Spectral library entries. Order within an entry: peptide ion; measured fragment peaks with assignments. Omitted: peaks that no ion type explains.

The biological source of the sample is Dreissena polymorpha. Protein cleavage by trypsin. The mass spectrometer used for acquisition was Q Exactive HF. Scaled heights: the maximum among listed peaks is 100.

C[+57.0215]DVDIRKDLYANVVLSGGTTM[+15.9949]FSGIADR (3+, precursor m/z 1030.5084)
214.119 <10> "int NV"
276.064 <46> "b2"
285.155 <13> "int ANV"
313.187 <7> "int NVV"
347.136 <11> "a3"
349.150 <7> "int YAN"
361.182 <19> "y3"
375.132 <21> "b3"
474.266 <8> "y4"
490.159 <29> "b4"
531.296 <14> "y5"
558.273 <6> "b9²⁺"
603.244 <6> "b5"
618.324 <20> "y6"
675.328 <12> "b11²⁺"
723.840 <18> "b12-NH3²⁺"
732.353 <26> "b12²⁺"
765.387 <26> "y7"
773.378 <20> "b13-NH3²⁺"
781.886 <35> "b13²⁺"
822.416 <13> "b14-H2O²⁺"
831.424 <16> "b14²⁺"
848.429 <13> "y8-CH4SO"
887.439 <6> "b7"
906.441 <6> "y18²⁺"
912.424 <14> "y8"
949.477 <18> "y9-CH4SO"
1002.473 <20> "b8"
1013.479 <19> "y9"
1024.519 <8> "parent-H2O³⁺"
1089.546 <7> "b20²⁺"
1107.542 <25> "y11-CH4SO"
1114.514 <11> "y10"
1115.552 <20> "b9"
1164.566 <64> "y12-CH4SO"
1171.560 <25> "y11"
1228.568 <48> "y12"
1236.577 <12> "b22²⁺"
1251.597 <100> "y13-CH4SO"
1278.606 <13> "b10"
1297.576 <9> "y13-H2O"
1315.598 <75> "y13"
1349.665 <13> "b11"
1364.683 <81> "y14-CH4SO"
1410.680 <8> "y14-H2O"
1428.677 <57> "y14"
1463.741 <51> "y15-CH4SO"
1527.733 <43> "y15"
1534.768 <9> "a13"
1562.784 <13> "b13"
1633.834 <6> "a14"
1661.823 <7> "b14"
1662.839 <8> "b14 isotope"
1774.918 <6> "b15"
Match probability: 0.99

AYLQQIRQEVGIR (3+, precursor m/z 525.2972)
136.076 <100> "immonium Y"
143.118 <3> "int GI-CO"
158.092 <7> "y1-NH3"
171.113 <3> "int GI"
175.119 <32> "y1"
207.113 <58> "a2"
235.107 <18> "b2"
242.149 <3> "int LQ"
345.225 <4> "y3"
429.250 <4> "y7²⁺"
444.294 <9> "y4"
485.793 <9> "y8²⁺"
549.824 <17> "y9²⁺"
604.852 <4> "y10-H2O²⁺"
605.337 <13> "y10-NH3²⁺"
613.852 <41> "y10²⁺"
661.881 <3> "y11-NH3²⁺"
670.394 <73> "y11²⁺"
701.396 <8> "y6"
751.925 <8> "y12²⁺"
840.464 <4> "y7-NH3"
Match probability: 0.99

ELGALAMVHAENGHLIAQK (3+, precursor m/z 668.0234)
147.113 <38> "y1"
215.139 <100> "a2"
225.123 <38> "b2-H2O"
230.150 <8> "y4²⁺"
243.133 <9> "b2"
258.145 <10> "y2-NH3"
275.173 <6> "y2"
282.144 <21> "b3-H2O"
346.214 <31> "y3"
353.181 <35> "b4-H2O"
459.291 <10> "y4"
572.372 <10> "y5"
609.321 <32> "y11²⁺"
658.859 <8> "y12²⁺"
759.892 <20> "y14²⁺"
816.430 <8> "y15²⁺"
880.471 <37> "y17²⁺"
936.996 <9> "y18²⁺"
1080.575 <25> "y10"
1217.636 <20> "y11"
Match probability: 0.99

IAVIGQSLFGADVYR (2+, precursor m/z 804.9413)
120.081 <21> "immonium F"
136.076 <37> "immonium Y"
143.118 <3> "int AV-CO"
157.134 <20> "a2"
158.092 <9> "y1-NH3"
171.113 <9> "int AV"
173.129 <2> "int SL-CO"
175.119 <34> "y1"
185.129 <92> "b2"
185.165 <16> "int VI-CO"
186.087 <4> "int GQ"
201.123 <6> "int SL"
213.160 <4> "int VI"
284.197 <56> "b3"
299.172 <9> "int IGQ"
321.157 <3> "y2-NH3"
338.181 <8> "y2"
341.218 <4> "int AVIG"
348.191 <3> "int SLF"
437.251 <31> "y3"
552.277 <8> "y4"
623.314 <3> "y5"
680.337 <35> "y6"
712.876 <3> "y13²⁺"
713.378 <4> "y13²⁺ isotope"
827.404 <50> "y7"
940.488 <26> "y8"
1027.523 <52> "y9"
1138.548 <10> "y10-NH3"
1155.578 <17> "y10"
1212.602 <100> "y11"
1308.648 <3> "y12-NH3"
1325.688 <38> "y12"
Match probability: 0.99